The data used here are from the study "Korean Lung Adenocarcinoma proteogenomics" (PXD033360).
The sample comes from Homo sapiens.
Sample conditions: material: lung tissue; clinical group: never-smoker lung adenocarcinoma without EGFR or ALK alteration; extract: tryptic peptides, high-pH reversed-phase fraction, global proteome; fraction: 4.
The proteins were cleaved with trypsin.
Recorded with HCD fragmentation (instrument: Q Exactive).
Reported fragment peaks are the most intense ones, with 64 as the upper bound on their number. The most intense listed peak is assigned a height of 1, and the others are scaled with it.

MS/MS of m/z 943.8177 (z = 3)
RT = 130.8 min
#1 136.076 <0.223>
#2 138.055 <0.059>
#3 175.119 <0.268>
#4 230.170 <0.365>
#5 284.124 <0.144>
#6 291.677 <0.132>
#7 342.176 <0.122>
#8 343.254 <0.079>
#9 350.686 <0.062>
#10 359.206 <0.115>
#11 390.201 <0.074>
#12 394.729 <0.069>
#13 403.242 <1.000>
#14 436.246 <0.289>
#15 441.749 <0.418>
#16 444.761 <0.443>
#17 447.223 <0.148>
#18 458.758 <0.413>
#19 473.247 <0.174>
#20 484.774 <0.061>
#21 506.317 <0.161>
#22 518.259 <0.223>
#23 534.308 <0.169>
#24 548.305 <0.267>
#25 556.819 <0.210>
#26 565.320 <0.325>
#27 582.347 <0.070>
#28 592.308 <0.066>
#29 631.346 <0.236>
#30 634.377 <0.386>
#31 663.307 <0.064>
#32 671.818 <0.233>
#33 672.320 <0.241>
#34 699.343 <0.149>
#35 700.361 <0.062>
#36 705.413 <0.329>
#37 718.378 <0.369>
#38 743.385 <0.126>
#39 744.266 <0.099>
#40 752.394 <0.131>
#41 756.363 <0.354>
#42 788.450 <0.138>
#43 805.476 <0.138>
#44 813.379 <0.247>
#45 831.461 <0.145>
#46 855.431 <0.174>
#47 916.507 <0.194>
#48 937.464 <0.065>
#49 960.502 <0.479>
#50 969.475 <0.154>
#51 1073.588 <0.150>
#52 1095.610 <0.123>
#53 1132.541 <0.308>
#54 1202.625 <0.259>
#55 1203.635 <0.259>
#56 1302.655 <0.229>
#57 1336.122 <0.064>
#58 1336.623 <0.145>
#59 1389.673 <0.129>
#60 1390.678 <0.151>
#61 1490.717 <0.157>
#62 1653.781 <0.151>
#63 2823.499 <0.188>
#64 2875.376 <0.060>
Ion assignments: Imm-Y = 136.076 | y1 = 175.119 | tag ion = 230.170 | int GPE = 284.124 | y3-NH3 = 342.176 | b1 = 343.254 | y3 = 359.206 | y4 = 473.247 | b2 = 506.317 | b3 = 634.377 | y6 = 699.343 | b4 = 705.413 | y7 = 756.363 | b5-CH4SO = 788.450 | y8 = 855.431 | b6-CH4SO = 916.507 | y9 = 969.475 | y10 = 1132.541 | y12 = 1302.655 | y13 = 1389.673 | y13 iso1 = 1390.678 | y14 = 1490.717 | y15 = 1653.781
Candidates:
1. [TMT6plex]-LYQAM[Oxidation]QPVYTSGIYNVGPENPSR, probability 0.85
2. something unlisted, probability 0.15
Mods: a TMT 6/10/11-plex tag on the N-terminus and oxidation on M5
Molecular formula: C123[13C]4H194N31[15N]O39S
Source protein: Tensin-3 (TNS3, Q68CZ2)
Position in protein: 203-225
Species: Homo sapiens
Measured neutral mass: 2828.431 Da
Order taken from the database: M5-V8, G12-I13, P18-E19, P21-S22